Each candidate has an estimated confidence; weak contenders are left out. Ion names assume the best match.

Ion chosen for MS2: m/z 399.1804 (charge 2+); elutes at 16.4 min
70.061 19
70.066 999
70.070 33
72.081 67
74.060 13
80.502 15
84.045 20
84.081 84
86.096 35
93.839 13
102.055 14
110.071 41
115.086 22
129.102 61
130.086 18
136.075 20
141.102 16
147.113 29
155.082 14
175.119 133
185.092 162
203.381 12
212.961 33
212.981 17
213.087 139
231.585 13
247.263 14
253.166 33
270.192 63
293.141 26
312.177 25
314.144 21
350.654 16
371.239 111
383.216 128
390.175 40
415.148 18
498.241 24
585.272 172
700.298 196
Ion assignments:
y1 +R 175.119
y2 +H 312.177
y3 +A 383.216
y5 +DS 585.272
y5²⁺ 293.141
b2 +DP 213.087
b4 +DS 415.148
a2 185.092
precursor-H2O²⁺ 390.175
imm P 70.066
imm H 110.071
Peptide call: DPDSAHR
Probability: 0.55
Also possible: PDDSAHR (confidence 0.25)
Measured neutral mass: 796.346 Da

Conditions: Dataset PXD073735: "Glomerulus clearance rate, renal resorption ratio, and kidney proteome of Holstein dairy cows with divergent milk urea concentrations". Taxon: Bos taurus. Sample details: strain: German Holstein; material: kidney cortex and medulla; medium: total mixed ration, 15% crude protein. The proteins had been digested by trypsin. Instrument used: Q Exactive HF.